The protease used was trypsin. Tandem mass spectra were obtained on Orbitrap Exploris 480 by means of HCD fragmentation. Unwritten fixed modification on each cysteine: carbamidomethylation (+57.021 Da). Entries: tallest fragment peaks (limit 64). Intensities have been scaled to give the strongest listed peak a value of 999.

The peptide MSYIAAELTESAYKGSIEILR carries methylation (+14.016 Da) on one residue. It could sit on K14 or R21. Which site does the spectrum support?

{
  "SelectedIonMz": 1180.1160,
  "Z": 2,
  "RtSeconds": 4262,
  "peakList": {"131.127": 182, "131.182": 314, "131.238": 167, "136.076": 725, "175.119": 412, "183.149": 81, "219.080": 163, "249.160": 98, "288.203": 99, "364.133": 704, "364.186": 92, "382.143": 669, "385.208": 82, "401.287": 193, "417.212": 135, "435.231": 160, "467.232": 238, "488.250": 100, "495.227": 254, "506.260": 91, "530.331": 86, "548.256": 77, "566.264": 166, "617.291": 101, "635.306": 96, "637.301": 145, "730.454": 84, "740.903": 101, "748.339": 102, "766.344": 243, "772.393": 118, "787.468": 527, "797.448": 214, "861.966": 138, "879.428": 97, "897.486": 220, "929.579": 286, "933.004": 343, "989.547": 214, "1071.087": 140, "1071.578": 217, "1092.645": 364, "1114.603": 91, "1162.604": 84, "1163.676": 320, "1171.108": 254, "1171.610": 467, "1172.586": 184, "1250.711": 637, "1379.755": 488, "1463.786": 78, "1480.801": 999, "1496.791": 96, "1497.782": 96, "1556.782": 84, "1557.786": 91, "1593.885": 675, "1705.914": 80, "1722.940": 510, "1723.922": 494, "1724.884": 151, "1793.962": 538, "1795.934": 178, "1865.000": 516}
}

Supporting ion data: y1+ at 175.119, y3+ at 401.287 and y7+ at 787.468. Fit: K14, not R21. site: K14 | peptide: MSYIAAELTESAYK[Methyl]GSIEILR.

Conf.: 0.90
Fragment assignments: y1+ at 175.119 | y2+ at 288.203 | y3+ at 401.287 | y4+ at 530.331 | y7+ at 787.468 | y8+ at 929.579 | y9+ at 1092.645 | y10+ at 1163.676 | y11+ at 1250.711 | y12+ at 1379.755 | y13+ at 1480.801 | y13++ at 740.903 | y14+ at 1593.885 | y14++ at 797.448 | y15+ at 1722.940 | y15++ at 861.966 | y16+ at 1793.962 | y16++ at 897.486 | y17+ at 1865.000 | y17++ at 933.004 | y18++ at 989.547 | y19++ at 1071.087 | y20++ at 1114.603 | b2+ at 219.080 | b3+ at 382.143 | b4+ at 495.227 | b5+ at 566.264 | b6+ at 637.301 | b7+ at 766.344 | b8+ at 879.428 | y13-NH3+ at 1463.786 | y15-NH3+ at 1705.914 | b3-H2O+ at 364.133 | b5-H2O+ at 548.256 | b7-H2O+ at 748.339 | a4+ at 467.232 | prec-H2O++ at 1171.108 | prec-NH3++ at 1171.610 | int SYI at 364.186 | int IAAE at 385.208 | Imm-Y at 136.076